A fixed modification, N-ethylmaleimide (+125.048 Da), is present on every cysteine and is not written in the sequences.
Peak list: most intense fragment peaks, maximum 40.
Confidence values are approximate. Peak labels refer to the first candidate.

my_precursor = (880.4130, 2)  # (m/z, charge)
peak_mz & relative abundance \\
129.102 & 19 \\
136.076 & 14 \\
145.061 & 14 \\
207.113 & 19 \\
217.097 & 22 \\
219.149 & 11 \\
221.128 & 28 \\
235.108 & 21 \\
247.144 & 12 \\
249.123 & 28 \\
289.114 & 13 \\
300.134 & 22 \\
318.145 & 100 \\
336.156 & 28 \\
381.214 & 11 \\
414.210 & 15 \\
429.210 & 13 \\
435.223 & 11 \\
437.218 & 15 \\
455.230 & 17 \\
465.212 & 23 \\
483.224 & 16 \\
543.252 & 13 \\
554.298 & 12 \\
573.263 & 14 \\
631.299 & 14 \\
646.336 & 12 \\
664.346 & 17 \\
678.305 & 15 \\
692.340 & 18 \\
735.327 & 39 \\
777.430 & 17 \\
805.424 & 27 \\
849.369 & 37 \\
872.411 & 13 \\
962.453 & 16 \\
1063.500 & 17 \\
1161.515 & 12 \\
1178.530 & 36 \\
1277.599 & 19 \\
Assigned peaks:
y6 678.31
y7 +G 735.33
y8 +N 849.37
y9 +L 962.45
y10 +T 1063.50
y11 +D 1178.53
y12 +V 1277.60
b2 +FS 235.11
b3 +T 336.16
b4 +F 483.22
y2-H2O 145.06
y4-H2O 289.11
b2-H2O 217.10
b3-H2O 318.15
b4-H2O 465.21
a2 207.11
a4 455.23
FV-CO internal 219.15
TF-CO internal 221.13
FV internal 247.14
TF internal 249.12
NGK[+114.0429] internal 414.21
GK[+114.0429]E internal 429.21
STFV internal 435.22
NGK[+114.0429]E internal 543.25
Top hit: FSTFVDTLNGK[+114.0429]EGSGS
ID confidence: confident
Mods: a diglycine remnant of ubiquitin on K11; Elemental formula: C75H114N20O29; Share of listed intensity explained: 71%; Cleavages seen: 9 of 15; Protein match: 26S proteasome non-ATPase regulatory subunit 4 (rpn-10, O61742); Position in protein: 155-170; Organism: Caenorhabditis elegans; Cleavage: one end was not made by the enzyme; Order taken from the database: F1-S2, K11-S16

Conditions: The sample originates from Caenorhabditis elegans. Experimental condition: material: whole worms; genotype: wild type; time: day 5 of adulthood; extract: diGly (K-ε-GG) peptide enrichment; treatment: vector RNAi (control). Proteins were cut into peptides with trypsin. Acquired on Q Exactive HF with HCD.